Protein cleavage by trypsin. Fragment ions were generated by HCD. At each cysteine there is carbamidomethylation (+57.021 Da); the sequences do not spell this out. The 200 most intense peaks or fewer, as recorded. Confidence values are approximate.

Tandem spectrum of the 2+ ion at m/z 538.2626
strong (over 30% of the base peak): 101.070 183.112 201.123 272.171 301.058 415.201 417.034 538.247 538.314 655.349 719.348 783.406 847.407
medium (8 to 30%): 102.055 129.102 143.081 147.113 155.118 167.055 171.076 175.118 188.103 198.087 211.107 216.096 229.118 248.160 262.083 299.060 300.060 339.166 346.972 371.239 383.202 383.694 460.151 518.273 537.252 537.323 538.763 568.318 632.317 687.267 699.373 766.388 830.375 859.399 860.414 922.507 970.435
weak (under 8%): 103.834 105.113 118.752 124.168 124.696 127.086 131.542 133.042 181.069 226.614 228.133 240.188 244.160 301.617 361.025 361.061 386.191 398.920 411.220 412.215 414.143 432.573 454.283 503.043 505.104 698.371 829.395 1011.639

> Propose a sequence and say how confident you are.
EVQSNM(ox)VPR, probability 99%

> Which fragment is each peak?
[(101.070, "imm. Q"), (102.055, "a1"), (175.118, "y1"), (188.103, "internal QS-28"), (198.087, "internal QS-18"), (201.123, "a2"), (211.107, "b2-18"), (216.096, "internal QS"), (228.133, "internal VQ"), (229.118, "b2"), (262.083, "internal NM(ox)"), (272.171, "y2"), (339.166, "b3-18"), (371.239, "y3"), (415.201, "y7-18^2"), (518.273, "y4"), (568.318, "y5-64"), (632.317, "y5"), (655.349, "y6-64"), (719.348, "y6"), (783.406, "y7-64"), (829.395, "y7-18"), (830.375, "y7-17"), (847.407, "y7")]

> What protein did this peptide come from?
Transformation/transcription domain-associated protein (TRRAP, Q9Y4A5), residues 3640 to 3648.

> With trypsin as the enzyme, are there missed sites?
None were missed.

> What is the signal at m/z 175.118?
m/z: 175.118 | Ion: y1 | Description: the last residue (R), charge 1+